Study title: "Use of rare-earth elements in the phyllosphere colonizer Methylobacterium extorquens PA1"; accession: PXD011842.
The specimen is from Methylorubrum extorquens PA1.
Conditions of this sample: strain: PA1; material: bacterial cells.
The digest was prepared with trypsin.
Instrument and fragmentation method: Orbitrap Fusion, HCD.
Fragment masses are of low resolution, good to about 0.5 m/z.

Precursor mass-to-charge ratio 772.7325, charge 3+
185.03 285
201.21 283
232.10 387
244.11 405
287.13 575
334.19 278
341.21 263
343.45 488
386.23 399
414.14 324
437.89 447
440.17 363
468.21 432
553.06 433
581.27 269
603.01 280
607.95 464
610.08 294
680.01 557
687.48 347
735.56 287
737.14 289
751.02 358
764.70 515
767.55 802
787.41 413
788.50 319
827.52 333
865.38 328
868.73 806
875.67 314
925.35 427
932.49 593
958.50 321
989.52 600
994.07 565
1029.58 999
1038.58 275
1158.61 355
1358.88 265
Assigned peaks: a2 at 232.10, y9++ at 437.89, b4 at 468.21, b5 at 581.27, b11++ at 607.95, y14++ at 680.01, y16++ at 787.41, y17++ at 868.73, y18++ at 925.35, b8 at 958.50, y10 at 989.52, y14 at 1358.88
Peptide: C(cam)VAHIYTLANALDEGLRGGASK, probability 90%
Monoisotopic mass: 2315.1692 Da
Share of listed intensity explained: 32%
Backbone bonds with an ion: 7 of 21
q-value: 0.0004
Protein: Leucine--tRNA ligase (leuS, A0A2N9AUK5)
Order taken from the database: C1-H4, T7-L8, A9-A11, E14-K22